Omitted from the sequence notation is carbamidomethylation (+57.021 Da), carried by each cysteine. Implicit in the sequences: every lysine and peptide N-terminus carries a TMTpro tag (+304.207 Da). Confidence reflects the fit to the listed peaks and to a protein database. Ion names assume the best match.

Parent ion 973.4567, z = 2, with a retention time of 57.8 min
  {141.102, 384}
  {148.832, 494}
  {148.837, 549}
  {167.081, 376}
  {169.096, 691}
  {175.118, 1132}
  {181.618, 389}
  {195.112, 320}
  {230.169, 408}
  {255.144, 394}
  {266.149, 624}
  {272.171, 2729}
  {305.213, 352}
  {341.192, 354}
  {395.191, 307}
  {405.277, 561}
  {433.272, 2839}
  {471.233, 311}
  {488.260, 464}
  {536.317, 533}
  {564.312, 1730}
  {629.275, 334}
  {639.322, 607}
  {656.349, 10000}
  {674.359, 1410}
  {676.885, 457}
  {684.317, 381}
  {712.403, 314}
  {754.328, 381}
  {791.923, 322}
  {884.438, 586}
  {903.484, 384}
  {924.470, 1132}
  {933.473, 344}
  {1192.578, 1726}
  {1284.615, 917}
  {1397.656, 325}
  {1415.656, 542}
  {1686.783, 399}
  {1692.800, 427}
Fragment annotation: [(141.102, "PA-28 internal"), (169.096, "PA internal"), (175.118, "y1"), (255.144, "y2-17"), (272.171, "y2"), (305.213, "whole tag"), (341.192, "y3-98"), (405.277, "a1"), (433.272, "b1"), (488.260, "y4-98"), (536.317, "a2"), (564.312, "b2"), (629.275, "PSESLD internal"), (656.349, "y6-98"), (754.328, "y6"), (924.470, "precursor-98^2"), (1192.578, "b8"), (1284.615, "y12-98"), (1415.656, "y13-98")]
Putative peptide: QMPSESLDPAFS(ph)PR
Match confidence: 0.99
Runners-up: -
Modified residues: phosphorylation on S12; Molecular formula: C75[13C]7H130N19[15N]2O29PS; Monoisotopic mass: 1944.8977 Da; Mass error: +0.6 ppm; Explained intensity: 74%; Cleavages seen: 5 of 13; Stretches of unproven order: P3-D8, P9-S12

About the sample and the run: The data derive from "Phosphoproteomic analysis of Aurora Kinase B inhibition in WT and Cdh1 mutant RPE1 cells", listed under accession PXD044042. The analysed material came from Homo sapiens. Recorded for this sample: strain: RPE1; material: cells; tmt mix: wild type and Cdh1 mutant, barasertib and untreated. Protease: trypsin. Instrument used: Orbitrap Eclipse. Fragmentation used: HCD.